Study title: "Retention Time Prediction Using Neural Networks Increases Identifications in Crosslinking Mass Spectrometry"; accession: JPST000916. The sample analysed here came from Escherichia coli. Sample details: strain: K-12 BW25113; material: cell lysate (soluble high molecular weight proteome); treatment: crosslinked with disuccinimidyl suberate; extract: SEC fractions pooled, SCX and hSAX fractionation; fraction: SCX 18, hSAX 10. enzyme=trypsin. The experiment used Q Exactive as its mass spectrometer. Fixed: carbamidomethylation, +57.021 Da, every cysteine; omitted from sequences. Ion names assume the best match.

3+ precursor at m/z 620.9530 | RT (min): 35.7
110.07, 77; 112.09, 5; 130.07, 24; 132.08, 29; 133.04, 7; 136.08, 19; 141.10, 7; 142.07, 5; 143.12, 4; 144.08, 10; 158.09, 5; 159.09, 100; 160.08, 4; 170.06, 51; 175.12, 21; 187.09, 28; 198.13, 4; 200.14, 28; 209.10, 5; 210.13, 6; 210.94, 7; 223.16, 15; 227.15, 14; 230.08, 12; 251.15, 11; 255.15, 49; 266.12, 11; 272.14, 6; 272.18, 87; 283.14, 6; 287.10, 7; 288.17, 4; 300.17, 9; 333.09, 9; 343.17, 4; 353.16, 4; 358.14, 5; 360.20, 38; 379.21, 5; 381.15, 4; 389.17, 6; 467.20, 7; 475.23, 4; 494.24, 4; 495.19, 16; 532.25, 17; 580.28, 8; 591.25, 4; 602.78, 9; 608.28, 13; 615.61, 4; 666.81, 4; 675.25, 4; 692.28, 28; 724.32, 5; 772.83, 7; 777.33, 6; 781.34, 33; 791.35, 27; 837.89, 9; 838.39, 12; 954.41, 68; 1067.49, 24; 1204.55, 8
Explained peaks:
110.07: imm. H
112.09: imm. R-NH3
133.04: imm. C(cam)
136.08: imm. Y
158.09: y1-NH3
159.09: imm. W
175.12: y1
209.10: int(AH)
223.16: int(HI-CO)
230.08: int(ND)
251.15: int(HI)
266.12: int(GAH)
272.14: y2-NH3
272.18: a2
287.10: int(NDG)
300.17: b2
333.09: int(CGD)
343.17: y3-NH3
358.14: int(NDGA)
360.20: y3
379.21: int(GAHI)
381.15: int(DGAH)
389.17: b7-NH3²⁺
475.23: y4
532.25: y5
602.78: y10²⁺
666.81: y12²⁺
675.25: y6-NH3
692.28: y6
724.32: y13²⁺
772.83: y14-NH3²⁺
777.33: b7-NH3
781.34: y14²⁺
791.35: y7
837.89: y15²⁺
838.39: y15²⁺ isotope
954.41: y8
1067.49: y9
1204.55: y10
Assignment: WINDGAHIYVCGDANR
Assignment confidence: very high
Modified residues: only the fixed ones; Precursor neutral mass: 1859.837 Da; Residues whose order the peaks leave open: G5-A6, A14-N15